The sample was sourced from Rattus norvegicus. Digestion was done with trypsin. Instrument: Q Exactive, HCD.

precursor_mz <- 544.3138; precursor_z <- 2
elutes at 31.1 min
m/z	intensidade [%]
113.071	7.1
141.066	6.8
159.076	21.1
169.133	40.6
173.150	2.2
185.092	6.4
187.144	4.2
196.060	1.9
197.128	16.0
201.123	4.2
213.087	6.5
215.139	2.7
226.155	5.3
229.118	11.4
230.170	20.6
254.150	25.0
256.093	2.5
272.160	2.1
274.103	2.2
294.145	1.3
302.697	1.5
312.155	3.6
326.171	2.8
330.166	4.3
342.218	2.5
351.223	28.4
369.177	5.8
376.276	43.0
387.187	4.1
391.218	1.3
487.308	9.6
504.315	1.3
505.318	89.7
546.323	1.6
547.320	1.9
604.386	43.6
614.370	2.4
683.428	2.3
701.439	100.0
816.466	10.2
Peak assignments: {"376.276": "y1 +K[TMT6plex]", "505.318": "y2 +E", "604.386": "y3 +V", "701.439": "y4 +P", "351.223": "y4^2", "816.466": "y5 +D", "159.076": "b2 +GT", "272.160": "b3 +L", "387.187": "b4 +D", "487.308": "y2-18", "683.428": "y4-18", "342.218": "y4-18^2", "141.066": "b2-18", "254.150": "b3-18", "369.177": "b4-18", "169.133": "int PV-28", "185.092": "int DP-28", "187.144": "int TL-28", "197.128": "int PV", "201.123": "int LD-28", "213.087": "int DP", "215.139": "int TL", "229.118": "int LD", "312.155": "int DPV", "326.171": "int LDP", "330.166": "int TLD", "230.170": "intact tag"}
Ranking:
1. GTLDPVEK[TMT6plex]	0.99
Modified residues: a TMT 6/10/11-plex tag on K8 | Elemental formula: C45[13C]4H83N10[15N]O16 | Monoisotopic mass: 1086.6124 Da | Matched intensity: 94% | Cleavages seen: 6 of 7 | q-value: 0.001 | Precursor neutral mass: 1086.613 Da | Residues the ladder does not order: G1-T2